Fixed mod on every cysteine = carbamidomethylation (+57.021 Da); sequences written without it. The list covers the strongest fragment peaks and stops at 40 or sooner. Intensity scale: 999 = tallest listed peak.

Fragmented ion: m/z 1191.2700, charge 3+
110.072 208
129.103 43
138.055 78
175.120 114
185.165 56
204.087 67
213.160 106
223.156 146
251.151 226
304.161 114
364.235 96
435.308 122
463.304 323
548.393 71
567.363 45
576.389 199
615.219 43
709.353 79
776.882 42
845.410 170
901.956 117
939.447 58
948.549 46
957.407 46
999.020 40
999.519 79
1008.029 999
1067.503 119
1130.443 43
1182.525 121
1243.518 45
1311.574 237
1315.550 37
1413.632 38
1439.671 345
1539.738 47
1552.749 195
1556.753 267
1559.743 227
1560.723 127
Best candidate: TVHADHGEPIGRGTKVILHLKEDQTEYLEER picked at isotope +1
Estimated confidence: probable
Alternative assignments: none in contention
Protein match: Putative heat shock protein HSP 90-beta-3 (HSP90AB3P, Q58FF7)
Position in protein: 145-175
Identified fragments:
| m/z | ion |
|---|---|
| 175.120 | y1+ |
| 304.161 | y2+ |
| 709.353 | y5+ |
| 939.447 | y7+ |
| 1067.503 | y8+ |
| 1182.525 | y9+ |
| 1311.574 | y10+ |
| 1439.671 | y11+ |
| 1552.749 | y12+ |
| 776.882 | y12++ |
| 845.410 | y13++ |
| 901.956 | y14++ |
| 1008.029 | y16++ |
| 999.020 | y16-H2O++ |
| 999.519 | y16-NH3++ |
| 185.165 | internal VI-CO |
| 213.160 | internal VI |
| 223.156 | internal LH-CO |
| 251.151 | internal LH |
| 364.235 | internal ILH |
| 463.304 | internal VILH |
| 110.072 | imm. H |

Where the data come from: Taxonomy: Homo sapiens. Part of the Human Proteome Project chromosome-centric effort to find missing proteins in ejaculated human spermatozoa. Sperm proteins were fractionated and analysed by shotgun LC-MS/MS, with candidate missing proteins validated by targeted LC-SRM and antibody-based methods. Recorded for this sample: material: ejaculated spermatozoa. How were the ions fragmented? By HCD.